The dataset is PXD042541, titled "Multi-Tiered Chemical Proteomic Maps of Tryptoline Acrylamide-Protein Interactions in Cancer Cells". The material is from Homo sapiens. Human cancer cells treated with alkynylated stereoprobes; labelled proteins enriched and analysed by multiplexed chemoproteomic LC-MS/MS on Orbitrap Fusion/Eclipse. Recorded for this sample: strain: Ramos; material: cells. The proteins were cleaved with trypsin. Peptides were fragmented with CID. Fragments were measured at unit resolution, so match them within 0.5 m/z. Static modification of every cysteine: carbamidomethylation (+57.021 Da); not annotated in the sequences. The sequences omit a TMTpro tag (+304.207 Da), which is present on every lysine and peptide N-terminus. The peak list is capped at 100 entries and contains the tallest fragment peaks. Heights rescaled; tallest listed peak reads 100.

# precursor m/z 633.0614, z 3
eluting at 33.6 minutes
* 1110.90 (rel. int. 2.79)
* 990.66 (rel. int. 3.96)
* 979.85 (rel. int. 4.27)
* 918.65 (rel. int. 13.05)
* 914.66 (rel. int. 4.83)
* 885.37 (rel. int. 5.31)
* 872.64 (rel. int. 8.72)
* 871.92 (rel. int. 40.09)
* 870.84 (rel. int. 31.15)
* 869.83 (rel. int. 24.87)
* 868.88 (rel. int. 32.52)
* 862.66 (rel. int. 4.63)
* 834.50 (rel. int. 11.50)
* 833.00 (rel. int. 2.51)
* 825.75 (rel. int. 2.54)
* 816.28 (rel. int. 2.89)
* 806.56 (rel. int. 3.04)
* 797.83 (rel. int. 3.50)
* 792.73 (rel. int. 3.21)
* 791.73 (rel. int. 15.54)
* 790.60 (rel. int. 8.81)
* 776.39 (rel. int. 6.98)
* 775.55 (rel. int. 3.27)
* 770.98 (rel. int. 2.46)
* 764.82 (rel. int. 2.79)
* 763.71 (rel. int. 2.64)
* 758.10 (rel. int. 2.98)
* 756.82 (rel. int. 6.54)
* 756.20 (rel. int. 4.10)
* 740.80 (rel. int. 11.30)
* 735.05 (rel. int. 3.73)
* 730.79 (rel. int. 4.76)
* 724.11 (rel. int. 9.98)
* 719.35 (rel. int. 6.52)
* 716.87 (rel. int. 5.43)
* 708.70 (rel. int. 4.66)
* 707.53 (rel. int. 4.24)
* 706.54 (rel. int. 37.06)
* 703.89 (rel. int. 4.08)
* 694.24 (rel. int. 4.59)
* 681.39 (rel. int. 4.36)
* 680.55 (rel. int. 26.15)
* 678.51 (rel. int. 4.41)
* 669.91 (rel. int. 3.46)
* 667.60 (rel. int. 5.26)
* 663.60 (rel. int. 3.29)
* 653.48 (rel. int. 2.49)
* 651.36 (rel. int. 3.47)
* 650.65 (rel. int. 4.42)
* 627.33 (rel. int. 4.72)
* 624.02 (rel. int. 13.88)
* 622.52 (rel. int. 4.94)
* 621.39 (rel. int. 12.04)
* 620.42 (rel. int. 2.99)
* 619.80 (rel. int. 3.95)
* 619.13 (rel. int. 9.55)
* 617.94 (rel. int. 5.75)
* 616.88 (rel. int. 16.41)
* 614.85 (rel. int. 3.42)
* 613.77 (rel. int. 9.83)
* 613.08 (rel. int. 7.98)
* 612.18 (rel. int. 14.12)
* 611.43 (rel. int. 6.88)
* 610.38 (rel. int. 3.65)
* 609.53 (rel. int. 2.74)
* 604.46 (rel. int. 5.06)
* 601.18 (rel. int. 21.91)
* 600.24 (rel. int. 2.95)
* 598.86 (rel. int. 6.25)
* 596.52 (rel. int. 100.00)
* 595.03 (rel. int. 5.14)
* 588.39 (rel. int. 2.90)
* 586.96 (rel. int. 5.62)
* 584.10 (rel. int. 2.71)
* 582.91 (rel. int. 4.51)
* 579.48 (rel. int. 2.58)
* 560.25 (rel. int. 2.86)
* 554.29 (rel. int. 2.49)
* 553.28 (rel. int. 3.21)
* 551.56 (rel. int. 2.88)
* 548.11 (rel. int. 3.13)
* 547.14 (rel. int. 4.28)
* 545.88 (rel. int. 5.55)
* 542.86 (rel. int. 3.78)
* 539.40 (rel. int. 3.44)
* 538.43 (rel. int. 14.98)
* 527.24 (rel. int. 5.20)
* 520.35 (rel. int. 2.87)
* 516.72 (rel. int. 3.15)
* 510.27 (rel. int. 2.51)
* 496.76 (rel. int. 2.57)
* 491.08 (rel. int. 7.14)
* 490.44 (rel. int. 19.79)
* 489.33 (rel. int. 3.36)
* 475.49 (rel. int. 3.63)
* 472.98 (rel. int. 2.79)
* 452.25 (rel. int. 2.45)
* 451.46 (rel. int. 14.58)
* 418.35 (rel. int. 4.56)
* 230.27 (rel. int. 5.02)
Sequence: LKEPDAPSK, probability 0.85; or anything else, probability 0.15
Mods: only the fixed ones | Molecular formula: C67[13C]21H148N14[15N]6O24 | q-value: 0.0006 | Protein: Chromobox protein homolog 2 (CBX2, Q14781) | Protein's organism: Homo sapiens
Explained peaks:
418.35 b1
451.46 y1
490.44 b3^2+
538.43 y2
539.40 y2 M+1
596.52 b5^2+
680.55 b7^2+
706.54 y4
707.53 y4 M+1
724.11 b8^2+
740.80 y8^2+
918.65 y6
979.85 b3